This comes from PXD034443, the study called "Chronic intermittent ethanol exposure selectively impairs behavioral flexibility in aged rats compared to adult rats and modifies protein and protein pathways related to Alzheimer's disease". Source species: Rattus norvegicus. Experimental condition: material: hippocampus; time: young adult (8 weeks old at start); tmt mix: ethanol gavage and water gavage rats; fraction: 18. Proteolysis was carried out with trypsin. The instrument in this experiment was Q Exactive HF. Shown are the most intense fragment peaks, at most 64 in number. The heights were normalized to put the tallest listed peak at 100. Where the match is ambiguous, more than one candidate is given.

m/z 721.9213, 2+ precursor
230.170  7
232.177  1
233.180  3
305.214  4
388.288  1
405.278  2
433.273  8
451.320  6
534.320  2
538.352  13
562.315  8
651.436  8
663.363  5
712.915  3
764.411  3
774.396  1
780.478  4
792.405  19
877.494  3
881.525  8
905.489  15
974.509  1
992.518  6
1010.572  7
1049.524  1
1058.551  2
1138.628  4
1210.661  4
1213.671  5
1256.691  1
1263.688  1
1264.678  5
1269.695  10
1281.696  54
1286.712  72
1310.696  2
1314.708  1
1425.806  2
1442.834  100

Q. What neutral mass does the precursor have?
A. Take the m/z, subtract 1.00728, multiply what remains by 2, and you get 1441.828 Da.

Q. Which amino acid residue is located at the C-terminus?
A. Lysine (K)

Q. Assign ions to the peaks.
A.
parent 1442.834
b4 792.405
b5 905.489
y2 538.352
b1 433.273
y5 881.525
b2 562.315
y3 651.436
y6 1010.572
b6 992.518
y1 451.320
b3 663.363
y4 780.478
cleaved tag 305.214
parent-H2O 2+ 712.915
a4 764.411
a5 877.494
a1 405.278
a2 534.320
b4-H2O 774.396
b6-H2O 974.509

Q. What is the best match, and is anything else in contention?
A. (tmtpro)-QETEISK(tmtpro) - 99%